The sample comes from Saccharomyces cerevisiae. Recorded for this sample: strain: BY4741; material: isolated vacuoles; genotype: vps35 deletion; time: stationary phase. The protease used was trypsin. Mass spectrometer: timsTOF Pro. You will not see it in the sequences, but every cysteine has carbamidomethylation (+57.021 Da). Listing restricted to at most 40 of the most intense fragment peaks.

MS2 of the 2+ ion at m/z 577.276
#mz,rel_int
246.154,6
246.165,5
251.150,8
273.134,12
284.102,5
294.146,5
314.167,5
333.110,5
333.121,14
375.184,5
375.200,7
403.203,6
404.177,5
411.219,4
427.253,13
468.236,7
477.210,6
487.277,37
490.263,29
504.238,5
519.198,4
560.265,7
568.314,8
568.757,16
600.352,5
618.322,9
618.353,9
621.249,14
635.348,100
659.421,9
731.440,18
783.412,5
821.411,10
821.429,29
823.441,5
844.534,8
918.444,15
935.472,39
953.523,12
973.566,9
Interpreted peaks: 246.15 y2 | 314.17 int(LEA) | 333.12 b3 | 375.20 y3 | 411.22 y6^2+ | 468.24 y7^2+ | 519.20 b4 | 568.76 prec-17^2+ | 618.32 y5-17 | 635.35 y5 | 821.43 y6 | 918.44 y7-17 | 935.47 y7
Peptide candidates:
1. SMNWFLEAR, probability 99%
Monoisotopic mass: 1152.5386 Da | Matched intensity: 49% | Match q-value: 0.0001 | Stretches of unproven order: S1-M2, F5-L6, A8-R9